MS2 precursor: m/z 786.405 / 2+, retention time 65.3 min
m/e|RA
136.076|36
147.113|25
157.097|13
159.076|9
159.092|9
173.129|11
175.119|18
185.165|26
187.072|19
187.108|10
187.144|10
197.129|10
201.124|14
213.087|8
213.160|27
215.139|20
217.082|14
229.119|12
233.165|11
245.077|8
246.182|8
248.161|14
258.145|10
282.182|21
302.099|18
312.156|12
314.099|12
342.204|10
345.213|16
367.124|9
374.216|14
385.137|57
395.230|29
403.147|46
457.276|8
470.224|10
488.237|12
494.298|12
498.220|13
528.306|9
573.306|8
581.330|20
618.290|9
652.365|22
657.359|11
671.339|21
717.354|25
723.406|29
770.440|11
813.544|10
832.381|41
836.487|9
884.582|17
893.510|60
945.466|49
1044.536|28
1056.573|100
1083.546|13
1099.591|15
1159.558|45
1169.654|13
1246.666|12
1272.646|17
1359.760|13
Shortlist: {"AN[+0.9840]N[+0.9840]TIYGLAASVFTK": "98%"}
Calculated monoisotopic mass: 1570.7879 Da | Cleavages seen: 13 of 14 | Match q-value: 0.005 | Residues the ladder does not order: A1-N2
Marked peaks:
* 136.076 = imm. Y
* 147.113 = y1
* 159.076 = a2
* 187.072 = b2
* 187.108 = internal-SV
* 187.144 = internal-TI-CO
* 197.129 = internal-TI-H2O
* 215.139 = internal-TI
* 217.082 = internal-N[+0.9840]T
* 248.161 = y2
* 258.145 = internal-ASV
* 302.099 = b3
* 385.137 = b4-H2O
* 395.230 = y3
* 403.147 = b4
* 494.298 = y4
* 498.220 = b5-H2O
* 581.330 = y5
* 652.365 = y6
* 723.406 = y7
* 832.381 = b8-NH3
* 836.487 = y8
* 893.510 = y9
* 1056.573 = y10
* 1159.558 = b12-H2O
* 1169.654 = y11

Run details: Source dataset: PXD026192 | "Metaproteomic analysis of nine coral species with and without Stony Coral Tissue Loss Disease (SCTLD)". Sample conditions: organism: Pseudodiploria clivosa; material: coral nubbin (tissue with skeleton). Enzyme used for proteolysis: trypsin. The instrument in this experiment was Orbitrap Fusion Lumos.